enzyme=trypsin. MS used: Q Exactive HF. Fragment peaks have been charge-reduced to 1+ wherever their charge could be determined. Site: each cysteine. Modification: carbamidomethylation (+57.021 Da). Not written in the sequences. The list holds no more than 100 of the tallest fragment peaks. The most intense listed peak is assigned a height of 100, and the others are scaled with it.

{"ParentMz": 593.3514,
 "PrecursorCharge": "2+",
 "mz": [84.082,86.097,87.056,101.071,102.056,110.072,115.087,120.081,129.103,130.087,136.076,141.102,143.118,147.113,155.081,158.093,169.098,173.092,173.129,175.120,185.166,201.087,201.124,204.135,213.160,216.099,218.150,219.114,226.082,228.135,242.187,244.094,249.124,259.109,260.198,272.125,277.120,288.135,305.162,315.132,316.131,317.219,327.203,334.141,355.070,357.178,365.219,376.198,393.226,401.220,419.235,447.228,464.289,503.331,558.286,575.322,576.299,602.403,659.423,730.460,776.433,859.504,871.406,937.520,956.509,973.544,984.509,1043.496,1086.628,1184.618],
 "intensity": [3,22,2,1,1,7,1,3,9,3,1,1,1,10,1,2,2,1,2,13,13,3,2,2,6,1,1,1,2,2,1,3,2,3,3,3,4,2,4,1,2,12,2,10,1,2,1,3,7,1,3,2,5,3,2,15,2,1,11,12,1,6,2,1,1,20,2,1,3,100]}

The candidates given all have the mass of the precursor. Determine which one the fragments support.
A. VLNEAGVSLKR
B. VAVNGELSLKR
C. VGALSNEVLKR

Answer: A, VLNEAGVSLKR. Matches (b and y ions) = 10 for A, 3 for B and 3 for C.

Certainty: almost certain
Assigned peaks: 175.12 y(1) | 503.33 y(4) | 602.40 y(5) | 659.42 y(6) | 730.46 y(7) | 859.50 y(8) | 973.54 y(9) | 1086.63 y(10) | 213.16 b(2) | 327.20 b(3) | 158.09 y(1)-NH3 | 185.17 a(2) | 228.14 int AGV | 315.13 int NEA | 357.18 int LNE | 84.08 immonium K-NH3 | 86.10 immonium L/I | 87.06 immonium N | 102.06 immonium E